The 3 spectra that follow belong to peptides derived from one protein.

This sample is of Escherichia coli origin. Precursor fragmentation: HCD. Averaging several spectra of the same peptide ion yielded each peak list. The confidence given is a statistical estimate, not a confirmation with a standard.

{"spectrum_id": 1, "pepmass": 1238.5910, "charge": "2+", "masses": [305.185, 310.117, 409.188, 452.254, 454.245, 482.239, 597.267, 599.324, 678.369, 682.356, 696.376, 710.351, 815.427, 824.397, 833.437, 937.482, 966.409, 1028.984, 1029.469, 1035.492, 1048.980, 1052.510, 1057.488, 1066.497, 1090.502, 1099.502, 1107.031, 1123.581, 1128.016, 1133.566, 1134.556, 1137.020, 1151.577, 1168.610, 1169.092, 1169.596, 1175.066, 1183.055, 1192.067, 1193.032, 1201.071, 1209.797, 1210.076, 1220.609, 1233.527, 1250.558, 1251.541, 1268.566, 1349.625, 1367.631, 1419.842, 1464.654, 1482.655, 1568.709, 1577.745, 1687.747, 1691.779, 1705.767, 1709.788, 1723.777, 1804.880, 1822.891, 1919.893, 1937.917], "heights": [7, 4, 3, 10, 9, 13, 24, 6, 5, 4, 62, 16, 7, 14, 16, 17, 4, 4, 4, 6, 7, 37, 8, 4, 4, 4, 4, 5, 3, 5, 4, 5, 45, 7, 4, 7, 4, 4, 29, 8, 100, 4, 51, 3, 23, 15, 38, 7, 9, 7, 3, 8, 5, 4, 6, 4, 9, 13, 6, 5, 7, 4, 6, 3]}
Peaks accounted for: y(3) = 305.185, y(4) = 452.254, y(5) = 599.324, y(6) = 696.376, y(7) = 833.437, b(5) = 482.239, b(6) = 597.267, b(7) = 710.351, b(8) = 824.397, b(9) = 937.482, b(10) = 1052.510, b(11) = 1151.577, y(6)-18 = 678.369, y(7)-18 = 815.427, b(11)-18 = 1133.566, b(11)-17 = 1134.556, a(5) = 454.245, a(7) = 682.356, a(11) = 1123.581, internal GHD = 310.117, internal VGHD = 409.188
Peptide matches:
* STVGHDLNLDVC[Methyl]SKC[Carbamidomethyl]HPFFTGK (prob. 99%)

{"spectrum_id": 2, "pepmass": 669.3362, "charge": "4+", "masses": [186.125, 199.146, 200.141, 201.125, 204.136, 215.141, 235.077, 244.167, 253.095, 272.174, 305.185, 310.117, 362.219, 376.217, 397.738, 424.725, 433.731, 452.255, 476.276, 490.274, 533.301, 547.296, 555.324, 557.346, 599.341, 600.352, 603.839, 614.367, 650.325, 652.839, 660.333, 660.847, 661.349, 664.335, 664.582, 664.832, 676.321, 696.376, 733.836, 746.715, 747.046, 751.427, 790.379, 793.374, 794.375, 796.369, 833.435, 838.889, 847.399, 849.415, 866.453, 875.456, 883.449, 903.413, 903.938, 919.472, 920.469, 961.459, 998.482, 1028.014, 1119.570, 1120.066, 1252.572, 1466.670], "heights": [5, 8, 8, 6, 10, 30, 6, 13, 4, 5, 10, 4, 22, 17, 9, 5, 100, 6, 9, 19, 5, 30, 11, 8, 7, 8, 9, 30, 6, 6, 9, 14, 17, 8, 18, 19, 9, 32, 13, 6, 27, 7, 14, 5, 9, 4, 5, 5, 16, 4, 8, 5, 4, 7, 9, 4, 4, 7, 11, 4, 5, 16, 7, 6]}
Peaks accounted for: y(2) = 204.136, y(3) = 305.185, y(4) = 452.255, y(6) = 696.376, y(7) = 833.435, b(5) = 557.346, b(6) = 614.367, b(7) = 751.427, b(7)^2 = 376.217, b(8) = 866.453, b(8)^2 = 433.731, b(9)^2 = 490.274, b(10)^2 = 547.296, b(11)^2 = 603.839, b(12)^2 = 661.349, b(18)^3 = 660.333, y(2)-18 = 186.125, b(8)-18^2 = 424.725, b(12)-17^2 = 652.839, precursor-18^4 = 664.832, internal TV = 201.125, internal HD = 253.095, internal GHD = 310.117
Peptide matches:
* IRSTVGHDLNLDVCSKCHPFFTGK (prob. 99%)

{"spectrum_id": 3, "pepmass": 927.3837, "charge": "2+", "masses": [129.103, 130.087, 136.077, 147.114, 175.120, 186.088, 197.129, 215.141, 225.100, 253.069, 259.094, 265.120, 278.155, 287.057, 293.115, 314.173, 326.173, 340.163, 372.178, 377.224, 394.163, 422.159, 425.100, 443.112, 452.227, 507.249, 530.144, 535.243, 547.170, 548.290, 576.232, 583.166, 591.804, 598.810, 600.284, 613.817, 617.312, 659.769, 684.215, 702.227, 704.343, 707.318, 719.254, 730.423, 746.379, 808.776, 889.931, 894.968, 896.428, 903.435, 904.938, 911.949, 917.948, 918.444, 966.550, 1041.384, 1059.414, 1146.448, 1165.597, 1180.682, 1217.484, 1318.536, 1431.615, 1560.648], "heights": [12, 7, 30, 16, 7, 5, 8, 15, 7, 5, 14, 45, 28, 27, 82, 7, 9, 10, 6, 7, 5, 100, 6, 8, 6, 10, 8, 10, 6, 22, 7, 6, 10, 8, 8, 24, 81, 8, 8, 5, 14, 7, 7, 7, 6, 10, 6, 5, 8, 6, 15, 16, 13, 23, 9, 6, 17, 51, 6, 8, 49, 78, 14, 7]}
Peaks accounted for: y(1) = 147.114, y(2) = 278.155, y(3) = 377.224, y(5) = 548.290, b(2) = 293.115, b(3) = 422.159, b(4) = 535.243, b(8) = 1059.414, b(9) = 1146.448, y(1)-18 = 129.103, y(1)-17 = 130.087, a(2) = 265.120, a(3) = 394.163, a(4) = 507.249, internal IT-18 = 197.129, internal IT = 215.141, internal EE = 259.094, internal EEI = 372.178, immonium Y = 136.077
Peptide matches:
* YEEITASC[Hex]SC[Carbamidomethyl]GNVMK (prob. 99%)

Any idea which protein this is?
Large ribosomal subunit protein bL31 (rpmE, P0A7M9).

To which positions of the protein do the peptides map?
YEEITASCSCGNVMK (9-23), IRSTVGHDLNLDVCSKCHPFFTGK (24-47), STVGHDLNLDVCSKCHPFFTGK (26-47).

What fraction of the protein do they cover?
Covered: 39 of 70 residues = 56%.